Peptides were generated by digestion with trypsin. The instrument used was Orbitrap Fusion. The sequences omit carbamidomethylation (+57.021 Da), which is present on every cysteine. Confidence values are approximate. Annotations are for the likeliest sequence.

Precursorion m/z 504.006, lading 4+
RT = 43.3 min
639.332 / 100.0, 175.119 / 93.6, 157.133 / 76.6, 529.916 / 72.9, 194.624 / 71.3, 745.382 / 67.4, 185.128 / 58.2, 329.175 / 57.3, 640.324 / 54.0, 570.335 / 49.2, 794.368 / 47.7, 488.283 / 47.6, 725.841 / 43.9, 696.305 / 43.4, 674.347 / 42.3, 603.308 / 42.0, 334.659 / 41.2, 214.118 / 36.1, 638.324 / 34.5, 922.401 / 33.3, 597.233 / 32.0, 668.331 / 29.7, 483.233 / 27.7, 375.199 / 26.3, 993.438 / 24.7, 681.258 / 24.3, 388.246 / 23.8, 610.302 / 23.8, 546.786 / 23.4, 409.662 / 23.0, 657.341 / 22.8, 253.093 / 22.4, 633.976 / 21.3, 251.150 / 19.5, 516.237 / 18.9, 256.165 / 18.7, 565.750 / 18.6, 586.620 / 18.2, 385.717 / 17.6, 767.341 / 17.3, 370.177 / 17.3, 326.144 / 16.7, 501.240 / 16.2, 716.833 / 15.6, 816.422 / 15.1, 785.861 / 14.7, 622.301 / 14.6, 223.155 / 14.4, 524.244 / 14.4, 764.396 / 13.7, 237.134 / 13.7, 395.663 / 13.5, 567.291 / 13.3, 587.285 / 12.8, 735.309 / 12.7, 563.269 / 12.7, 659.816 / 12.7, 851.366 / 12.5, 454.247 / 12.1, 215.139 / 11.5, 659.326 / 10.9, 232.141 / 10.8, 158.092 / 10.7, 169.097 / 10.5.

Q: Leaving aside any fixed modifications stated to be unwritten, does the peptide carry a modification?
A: No, nothing to report.

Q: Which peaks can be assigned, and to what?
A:
mz,ion
175.119,y1
388.246,y3
194.624,y3^2
657.341,y6
329.175,y6^2
385.717,y7^2
454.247,y8^2
546.786,y10^2
668.331,y12^2
725.841,y13^2
794.368,y14^2
529.916,y14^3
586.620,y16^3
610.302,y17^3
633.976,y18^3
185.128,b2
256.165,b3
158.092,y1-NH3
639.332,y6-H2O
659.326,y12-H2O^2
659.816,y12-NH3^2
716.833,y13-H2O^2
785.861,y14-NH3^2
157.133,a2
214.118,internal AAA
223.155,internal HL-CO
237.134,internal VH
251.150,internal HL
253.093,internal HD
483.233,internal PGDGR

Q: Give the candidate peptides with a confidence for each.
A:
- LAAAVHDQDNAHLPGDGRR (near certain)

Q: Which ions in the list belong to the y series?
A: y1, y3, y6, y7, y8, y10, y12, y13, y14, y16, y17 and y18.

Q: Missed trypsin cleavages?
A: No cut occurred after R18, so the count is 1.

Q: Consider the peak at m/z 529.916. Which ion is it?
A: The peak at m/z 529.916 is y14^3: the last 14 residues (HDQDNAHLPGDGRR), charge 3+.

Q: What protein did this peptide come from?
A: (2R)-3-sulfolactate dehydrogenase (comC, Q5LNL6, Ruegeria pomeroyi), residues 292 to 310.